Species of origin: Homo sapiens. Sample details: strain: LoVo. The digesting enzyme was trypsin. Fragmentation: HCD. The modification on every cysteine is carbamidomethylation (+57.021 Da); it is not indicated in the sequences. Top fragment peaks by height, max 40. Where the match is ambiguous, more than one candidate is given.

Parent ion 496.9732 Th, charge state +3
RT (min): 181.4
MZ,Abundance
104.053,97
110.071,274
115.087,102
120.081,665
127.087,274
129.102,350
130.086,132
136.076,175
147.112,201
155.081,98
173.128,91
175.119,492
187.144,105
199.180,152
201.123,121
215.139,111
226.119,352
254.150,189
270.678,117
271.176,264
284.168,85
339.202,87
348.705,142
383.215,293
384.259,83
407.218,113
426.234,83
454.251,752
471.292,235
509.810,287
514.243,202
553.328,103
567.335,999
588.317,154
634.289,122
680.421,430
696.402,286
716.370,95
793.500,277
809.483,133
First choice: (carb)-VKISPQLLLAAHR, probability 99%
Modified residues: carbamylation on the N-terminus
Molecular formula: C67H117N21O17
Calculated mass: 1487.8936 Da
Precursor error: +2.8 ppm
Explained intensity: 69%
Source protein: Metal transporter CNNM4 (CNNM4, Q6P4Q7)
Species: Homo sapiens
Order not fixed by the main ion series: V1-K2, P5-Q6, A11-H12
Marked peaks:
175.119 y(1)+
383.215 y(3)+
454.251 y(4)+
567.335 y(5)+
284.168 y(5)++
680.421 y(6)+
793.500 y(7)+
509.810 y(9)++
553.328 y(10)++
271.176 b(2)+
384.259 b(3)+
471.292 b(4)+
696.402 b(6)+
348.705 b(6)++
809.483 b(7)+
254.150 b(2)-NH3+
127.087 b(2)-H2O++
115.087 a(1)+
173.128 internal-IS-CO
201.123 internal-IS
226.119 internal-PQ
339.202 internal-PQL
426.234 internal-ISPQ
110.071 imm H